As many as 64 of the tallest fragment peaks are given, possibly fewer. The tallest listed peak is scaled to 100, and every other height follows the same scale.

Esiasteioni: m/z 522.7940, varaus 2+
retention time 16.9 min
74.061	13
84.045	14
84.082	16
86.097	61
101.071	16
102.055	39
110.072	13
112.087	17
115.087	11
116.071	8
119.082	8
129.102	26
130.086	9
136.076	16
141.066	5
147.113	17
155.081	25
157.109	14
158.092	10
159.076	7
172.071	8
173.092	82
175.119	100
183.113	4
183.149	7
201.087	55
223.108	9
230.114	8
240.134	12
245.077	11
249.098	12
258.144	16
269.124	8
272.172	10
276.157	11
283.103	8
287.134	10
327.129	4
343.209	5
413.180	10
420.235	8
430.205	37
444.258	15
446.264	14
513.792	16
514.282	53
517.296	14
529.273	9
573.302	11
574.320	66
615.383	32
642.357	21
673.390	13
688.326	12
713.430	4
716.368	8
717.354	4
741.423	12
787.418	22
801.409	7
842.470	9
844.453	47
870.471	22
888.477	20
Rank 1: RTGDVLVER
P(correct): 0.99
Error: +1.0 ppm | Explained intensity: 43% | From protein: Response regulator (MXAN_6627, Q1CXX8) | Position in protein: 322-330 | Measured neutral mass: 1043.573 Da
Peak assignments:
74.061	13 (Imm-T)
84.045	14 (Imm-E-H2O)
84.082	16 (unassigned)
86.097	61 (Imm-L/I)
101.071	16 (unassigned)
102.055	39 (Imm-E)
110.072	13 (unassigned)
112.087	17 (Imm-R-NH3)
115.087	11 (unassigned)
116.071	8 (unassigned)
119.082	8 (unassigned)
129.102	26 (unassigned)
130.086	9 (unassigned)
136.076	16 (unassigned)
141.066	5 (unassigned)
147.113	17 (unassigned)
155.081	25 (unassigned)
157.109	14 (y(1)-H2O)
158.092	10 (y(1)-NH3)
159.076	7 (unassigned)
172.071	8 (unassigned)
173.092	82 (unassigned)
175.119	100 (y(1))
183.113	4 (unassigned)
183.149	7 (unassigned)
201.087	55 (unassigned)
223.108	9 (unassigned)
230.114	8 (unassigned)
240.134	12 (unassigned)
245.077	11 (unassigned)
249.098	12 (unassigned)
258.144	16 (unassigned)
269.124	8 (unassigned)
272.172	10 (unassigned)
276.157	11 (unassigned)
283.103	8 (unassigned)
287.134	10 (y(2)-NH3)
327.129	4 (unassigned)
343.209	5 (unassigned)
413.180	10 (b(4)-NH3)
420.235	8 (unassigned)
430.205	37 (b(4))
444.258	15 (unassigned)
446.264	14 (unassigned)
513.792	16 (p-H2O++)
514.282	53 (p-NH3++)
517.296	14 (unassigned)
529.273	9 (b(5))
573.302	11 (unassigned)
574.320	66 (unassigned)
615.383	32 (y(5))
642.357	21 (b(6))
673.390	13 (unassigned)
688.326	12 (unassigned)
713.430	4 (a(7))
716.368	8 (unassigned)
717.354	4 (unassigned)
741.423	12 (b(7))
787.418	22 (unassigned)
801.409	7 (unassigned)
842.470	9 (a(8))
844.453	47 (unassigned)
870.471	22 (b(8))
888.477	20 (y(8))

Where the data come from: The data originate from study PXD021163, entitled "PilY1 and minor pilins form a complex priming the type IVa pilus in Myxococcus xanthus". Taxonomy: Myxococcus xanthus DK 1622. The sample: strain: DK1622 derivative. The enzyme used for digestion was trypsin. MS used: Q Exactive.